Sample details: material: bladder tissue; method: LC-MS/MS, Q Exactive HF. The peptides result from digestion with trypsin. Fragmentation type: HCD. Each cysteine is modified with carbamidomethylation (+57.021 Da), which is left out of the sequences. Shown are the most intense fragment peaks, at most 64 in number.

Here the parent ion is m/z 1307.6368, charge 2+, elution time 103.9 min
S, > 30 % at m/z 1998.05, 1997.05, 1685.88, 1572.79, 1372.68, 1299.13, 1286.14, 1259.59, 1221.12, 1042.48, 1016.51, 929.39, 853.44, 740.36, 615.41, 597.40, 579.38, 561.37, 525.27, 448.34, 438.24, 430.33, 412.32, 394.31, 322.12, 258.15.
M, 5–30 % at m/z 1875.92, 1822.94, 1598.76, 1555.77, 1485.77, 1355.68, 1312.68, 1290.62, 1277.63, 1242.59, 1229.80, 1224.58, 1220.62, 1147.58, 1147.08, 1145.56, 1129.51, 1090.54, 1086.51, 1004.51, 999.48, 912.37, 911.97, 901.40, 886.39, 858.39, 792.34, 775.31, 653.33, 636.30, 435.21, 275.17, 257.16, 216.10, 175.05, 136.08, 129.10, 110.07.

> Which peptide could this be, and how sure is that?
[Carbamyl]-MFLGDNAHLSIINEYLSQSYQK, probability 99%

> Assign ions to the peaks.
ion	m/z
y_6	740.36
y_13	1572.79
y_4	525.27
b_8	929.39
b_2	322.12
y_11	1372.68
y_10	1259.59
precursor-NH3 2+	1299.13
b_9	1042.48
y_7	853.44
y_21 2+ M+1	1221.12
y_3	438.24
y_14	1685.88
y_8	1016.51
y_2-NH3	258.15
b_1	175.05
b_7	792.34
y_5	653.33
b_12	1355.68
y_2	275.17
y_17 2+	1004.51
b_10	1129.51
y_8-NH3	999.48
y_21 2+	1220.62
b_3	435.21
y_2-H2O	257.16
y_15 2+	911.97
y_12	1485.77
y_9	1145.56
b_11-H2O	1224.58
b_11	1242.59
b_8-NH3	912.37
y_15	1822.94
y_19 2+	1090.54
y_20 2+ M+1	1147.58
a_8	901.40
b_14	1598.76
y_5-NH3	636.30
imm(Y)	136.08
int(SQ)	216.10
y_1-H2O	129.10
b_7-NH3	775.31
y_13-NH3	1555.77
imm(H)	110.07
y_20 2+	1147.08